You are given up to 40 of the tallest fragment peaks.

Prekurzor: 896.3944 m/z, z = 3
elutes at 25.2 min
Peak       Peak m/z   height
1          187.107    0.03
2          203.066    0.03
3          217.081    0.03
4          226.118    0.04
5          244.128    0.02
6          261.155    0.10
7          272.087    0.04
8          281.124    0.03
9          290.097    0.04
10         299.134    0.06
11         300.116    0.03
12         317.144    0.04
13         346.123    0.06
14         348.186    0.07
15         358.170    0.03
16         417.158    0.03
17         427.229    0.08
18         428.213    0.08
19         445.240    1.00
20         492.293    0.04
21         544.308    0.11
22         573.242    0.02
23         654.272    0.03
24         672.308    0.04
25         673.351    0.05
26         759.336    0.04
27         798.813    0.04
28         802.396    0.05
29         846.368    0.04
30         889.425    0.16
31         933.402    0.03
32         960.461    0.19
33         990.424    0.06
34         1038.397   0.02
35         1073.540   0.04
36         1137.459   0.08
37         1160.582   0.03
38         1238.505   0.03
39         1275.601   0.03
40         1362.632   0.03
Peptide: VSSFNHSSSGM[Oxidation]TSSDSLASEEVPSNK
Probability correct: 99%
Competing matches: none close
Formula: C108H171N31O47S
Calculated mass: 2686.1664 Da
Precursor mass error: -1.9 ppm
Share of listed intensity explained: 93%
Cleavages seen: 20 of 25
Source protein: Oxysterol-binding protein homolog 3 (OSH3, P38713)
Annotated peaks: y4 (445.24), y9 (960.46), y8 (889.43), y5 (544.31), y2 (261.16), y4-H2O (427.23), y4-NH3 (428.21), b11 (1137.46), y3 (348.19), int(PSN) (299.13), int(SEE) (346.12), b10 (990.42), y6 (673.35), y7 (802.40), b6 (672.31), b7 (759.34), b8 (846.37), int(SSD) (290.10), y10 (1073.54), b16-H2O++ (798.81), int(SSD-H2O) (272.09), int(SE) (217.08), y13 (1362.63), b2 (187.11), int(SD) (203.07), y11 (1160.58), b13-H2O++ (654.27), y12 (1275.60), int(ASEE) (417.16), b12 (1238.51), int(PSN-H2O) (281.12), b9 (933.40), y2-NH3 (244.13)

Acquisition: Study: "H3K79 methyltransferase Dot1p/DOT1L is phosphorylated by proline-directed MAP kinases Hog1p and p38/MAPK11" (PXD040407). The sample was prepared from Saccharomyces cerevisiae. The study maps sites on the H3K79 methyltransferase Dot1p that are phosphorylated by the MAP kinase Hog1p, using in vitro kinase assays with dead-kinase controls (Hog1p-K52R, Hog1p-D144A) to rule out co-purified kinases. This entry holds one run: Dot1p purified from a yeast hog1 slt2 double-knockout strain. Sample conditions: material: purified Dot1p protein (gel band). The enzyme used for digestion was trypsin. Spectra from Q Exactive HF.